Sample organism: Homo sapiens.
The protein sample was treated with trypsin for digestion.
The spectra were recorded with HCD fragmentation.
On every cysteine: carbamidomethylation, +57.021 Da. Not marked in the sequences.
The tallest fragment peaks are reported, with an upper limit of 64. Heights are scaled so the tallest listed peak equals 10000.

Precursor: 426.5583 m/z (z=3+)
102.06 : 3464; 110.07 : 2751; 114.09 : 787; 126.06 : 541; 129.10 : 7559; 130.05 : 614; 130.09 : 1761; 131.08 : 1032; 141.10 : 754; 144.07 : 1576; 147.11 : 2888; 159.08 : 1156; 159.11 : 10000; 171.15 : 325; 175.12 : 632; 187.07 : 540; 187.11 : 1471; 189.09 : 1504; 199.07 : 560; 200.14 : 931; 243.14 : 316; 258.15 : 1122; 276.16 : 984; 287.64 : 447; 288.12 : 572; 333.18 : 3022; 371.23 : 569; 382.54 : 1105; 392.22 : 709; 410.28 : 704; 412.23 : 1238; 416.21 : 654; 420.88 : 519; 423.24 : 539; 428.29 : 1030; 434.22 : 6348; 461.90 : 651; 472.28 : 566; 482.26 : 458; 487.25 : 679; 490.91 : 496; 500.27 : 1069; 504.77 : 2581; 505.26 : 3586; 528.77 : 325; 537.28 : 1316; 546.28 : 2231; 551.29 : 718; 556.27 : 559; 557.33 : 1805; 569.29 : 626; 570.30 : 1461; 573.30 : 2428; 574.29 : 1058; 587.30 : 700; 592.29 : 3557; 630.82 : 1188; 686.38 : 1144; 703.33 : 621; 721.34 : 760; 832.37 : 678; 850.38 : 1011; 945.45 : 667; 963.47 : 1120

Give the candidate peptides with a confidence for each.
SVKLEESATGEK
Probability: 99%

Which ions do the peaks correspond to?
102.06 [immonium E], 129.10 [y(1)-H2O], 130.09 [y(1)-NH3], 131.08 [int. SA-CO], 147.11 [y(1)], 159.08 [int. SA], 159.11 [a(2)], 187.07 [int. GE], 187.11 [b(2)], 243.14 [int. LE], 258.15 [y(2)-H2O], 276.16 [y(2)], 287.64 [y(6)-H2O++], 288.12 [int. ESA], 333.18 [y(3)], 371.23 [int. KLE], 410.28 [b(4)-H2O], 416.21 [y(4)-H2O], 420.88 [precursor-NH3+++], 428.29 [b(4)], 434.22 [y(4)], 487.25 [y(5)-H2O], 500.27 [int. KLEE], 505.26 [y(5)], 537.28 [y(10)-H2O++], 546.28 [y(10)++], 557.33 [b(5)], 587.30 [y(11)-NH3++], 592.29 [y(6)], 686.38 [b(6)], 703.33 [y(7)-H2O], 721.34 [y(7)], 832.37 [y(8)-H2O], 850.38 [y(8)], 945.45 [y(9)-H2O], 963.47 [y(9)]

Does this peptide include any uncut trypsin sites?
1 in total, after K3.